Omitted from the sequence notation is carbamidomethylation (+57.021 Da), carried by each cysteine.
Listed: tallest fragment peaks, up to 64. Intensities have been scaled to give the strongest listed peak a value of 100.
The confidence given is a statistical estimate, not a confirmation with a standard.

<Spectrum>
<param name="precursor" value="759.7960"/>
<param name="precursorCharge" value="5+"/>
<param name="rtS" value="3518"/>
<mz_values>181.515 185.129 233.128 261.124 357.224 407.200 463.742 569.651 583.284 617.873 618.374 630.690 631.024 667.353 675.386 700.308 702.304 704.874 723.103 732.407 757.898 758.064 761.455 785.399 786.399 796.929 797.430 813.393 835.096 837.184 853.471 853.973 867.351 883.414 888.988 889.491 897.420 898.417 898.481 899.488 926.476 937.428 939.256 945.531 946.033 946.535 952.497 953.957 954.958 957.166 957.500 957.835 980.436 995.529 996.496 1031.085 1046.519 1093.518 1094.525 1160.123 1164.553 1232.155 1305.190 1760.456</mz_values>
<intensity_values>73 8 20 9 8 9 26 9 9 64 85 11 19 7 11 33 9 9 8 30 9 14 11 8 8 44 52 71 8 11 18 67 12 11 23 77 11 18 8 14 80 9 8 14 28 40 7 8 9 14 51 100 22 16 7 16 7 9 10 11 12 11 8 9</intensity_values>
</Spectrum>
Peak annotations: 617.87 y10++ | 675.39 y11++ | 732.41 y12++ | 796.93 y13++ | 853.47 y14++ | 888.99 y15++ | 945.53 y16++ | 630.69 y16+++ | 1305.19 y23++ | 957.17 y25+++ | 700.31 b6 | 813.39 b7 | 407.20 b7++ | 926.48 b8 | 463.74 b8++ | 785.40 a7 | 898.48 a8 | 618.37 y10++ 13C | 631.02 y16+++ 13C | 786.40 a7 13C | 797.43 y13++ 13C | 946.03 y16++ 13C | 946.54 y16++ 13C2
Match: RPEEGMILPYFGSEEGILALENDPIIQQPINRR
Est. probability: 90%
Formula: C168H268N46O52S | Mass error: -0.7 ppm | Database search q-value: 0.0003 | Source protein: PF6 protein (CHLRE_10g434400v5, Q9ATK5) | Residues: 1905-1937 | Taxon: Chlamydomonas reinhardtii

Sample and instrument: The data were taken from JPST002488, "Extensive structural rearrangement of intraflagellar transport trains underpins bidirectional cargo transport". Sampled organism(s): Chlamydomonas reinhardtii. Recorded for this sample: strain: CC-4422 (dhc1b-3, mt+); genotype: dhc1b-3 temperature-sensitive dynein-2 heavy chain mutant; material: cilia; treatment: 34 °C for 10 hours, in situ DSSO cross-linking; medium: Tris-acetate-phosphate (TAP); extract: DSSO cross-linked peptides, size exclusion chromatography fraction; fraction: SEC B2. Digestion protease: trypsin. Instrument of acquisition: Orbitrap Eclipse.